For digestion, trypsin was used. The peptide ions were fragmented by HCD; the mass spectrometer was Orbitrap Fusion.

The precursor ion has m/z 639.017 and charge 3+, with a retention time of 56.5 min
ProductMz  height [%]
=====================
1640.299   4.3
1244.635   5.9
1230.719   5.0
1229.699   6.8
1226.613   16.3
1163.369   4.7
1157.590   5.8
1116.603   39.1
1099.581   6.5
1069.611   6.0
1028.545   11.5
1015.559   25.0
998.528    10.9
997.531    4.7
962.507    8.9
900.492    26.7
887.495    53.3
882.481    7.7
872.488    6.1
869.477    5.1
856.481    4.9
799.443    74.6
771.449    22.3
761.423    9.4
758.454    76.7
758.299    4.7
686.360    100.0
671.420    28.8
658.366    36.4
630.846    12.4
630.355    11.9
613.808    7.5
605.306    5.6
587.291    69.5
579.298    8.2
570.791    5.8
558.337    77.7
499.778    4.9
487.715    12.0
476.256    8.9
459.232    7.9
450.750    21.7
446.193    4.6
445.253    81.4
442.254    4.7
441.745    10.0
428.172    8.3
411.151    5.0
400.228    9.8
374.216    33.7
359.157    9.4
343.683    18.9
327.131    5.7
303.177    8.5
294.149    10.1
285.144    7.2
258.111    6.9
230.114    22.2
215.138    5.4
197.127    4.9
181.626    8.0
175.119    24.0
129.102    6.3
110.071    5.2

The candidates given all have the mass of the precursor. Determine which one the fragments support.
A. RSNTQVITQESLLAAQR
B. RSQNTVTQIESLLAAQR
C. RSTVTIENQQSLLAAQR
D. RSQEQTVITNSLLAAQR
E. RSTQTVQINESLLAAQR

A fits best. Matched ions (b and y): 23 for A, 17 for B, 10 for C, 11 for D and 12 for E.

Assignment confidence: firm
Assignments:
* 686.360 = b6
* 445.253 = y4
* 558.337 = y5
* 758.454 = y7
* 799.443 = b7
* 587.291 = b5
* 887.495 = y8
* 1116.603 = y10
* 658.366 = a6
* 374.216 = y3
* 671.420 = y6
* 900.492 = b8
* 1015.559 = y9
* 175.119 = y1
* 771.449 = a7
* 230.114 = TQ internal
* 450.750 = b8++
* 343.683 = b6++
* 1226.613 = b11-H2O
* 1028.545 = b9
* 998.528 = y9-NH3
* 294.149 = b5++
* 441.745 = b8-H2O++
* 400.228 = b7++
* 359.157 = TQE internal
* 303.177 = y2
* 579.298 = b10++
* 459.232 = b4
* 882.481 = b8-H2O
* 613.808 = b11-H2O++
* 285.144 = b5-H2O++
* 258.111 = QE internal
* 1099.581 = y10-NH3
* 1244.635 = b11
* 1157.590 = b10
* 570.791 = b10-NH3++
* 215.138 = IT internal
* 197.127 = IT-H2O internal
* 446.193 = TQES internal